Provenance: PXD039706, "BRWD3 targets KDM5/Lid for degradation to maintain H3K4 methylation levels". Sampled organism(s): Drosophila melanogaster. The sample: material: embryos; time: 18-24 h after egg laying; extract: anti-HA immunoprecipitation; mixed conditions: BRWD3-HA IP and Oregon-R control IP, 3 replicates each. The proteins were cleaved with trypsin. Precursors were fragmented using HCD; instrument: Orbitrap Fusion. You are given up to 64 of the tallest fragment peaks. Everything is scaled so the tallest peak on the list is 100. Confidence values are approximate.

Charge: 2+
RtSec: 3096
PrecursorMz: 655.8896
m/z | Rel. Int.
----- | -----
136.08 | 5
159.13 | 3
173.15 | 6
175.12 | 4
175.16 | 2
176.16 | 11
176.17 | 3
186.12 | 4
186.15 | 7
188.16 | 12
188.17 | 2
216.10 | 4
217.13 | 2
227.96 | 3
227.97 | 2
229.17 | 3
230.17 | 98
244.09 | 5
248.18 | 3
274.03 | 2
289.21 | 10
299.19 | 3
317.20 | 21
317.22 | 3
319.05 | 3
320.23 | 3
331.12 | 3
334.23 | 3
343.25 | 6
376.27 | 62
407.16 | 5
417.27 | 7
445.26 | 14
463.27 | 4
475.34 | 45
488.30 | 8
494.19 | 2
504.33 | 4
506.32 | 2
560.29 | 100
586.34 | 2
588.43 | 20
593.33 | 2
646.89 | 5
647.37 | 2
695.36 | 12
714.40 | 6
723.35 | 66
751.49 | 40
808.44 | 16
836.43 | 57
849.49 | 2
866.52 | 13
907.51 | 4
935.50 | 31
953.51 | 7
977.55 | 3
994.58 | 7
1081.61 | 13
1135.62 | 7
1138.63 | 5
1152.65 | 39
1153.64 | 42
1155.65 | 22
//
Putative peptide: (+229.16)-SQDYIVK(+229.16) 99%
Elemental formula: C54[13C]8H101N11[15N]2O17
Precursor mass error: -0.1 ppm
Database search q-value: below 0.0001
Protein match: GTP-binding protein Rheb homolog (Rheb, Q9VND8)
Position in protein: 50-56
Species: Drosophila melanogaster
Neutral mass: 1309.765 Da
What each peak is: immonium Y at 136.08, int(QD-CO) at 216.10, tag ion at 230.17, int(QD) at 244.09, a1 at 289.21, b1 at 317.20, y1 at 376.27, int(QDY) at 407.16, a2 at 417.27, b2 at 445.26, y2 at 475.34, b3 at 560.29, y3 at 588.43, parent-H2O^2+ at 646.89, parent-NH3^2+ at 647.37, a4 at 695.36, b4 at 723.35, y4 at 751.49, a5 at 808.44, b5 at 836.43, y5-NH3 at 849.49, y5 at 866.52, a6 at 907.51, b6 at 935.50, y6-NH3 at 977.55, y6 at 994.58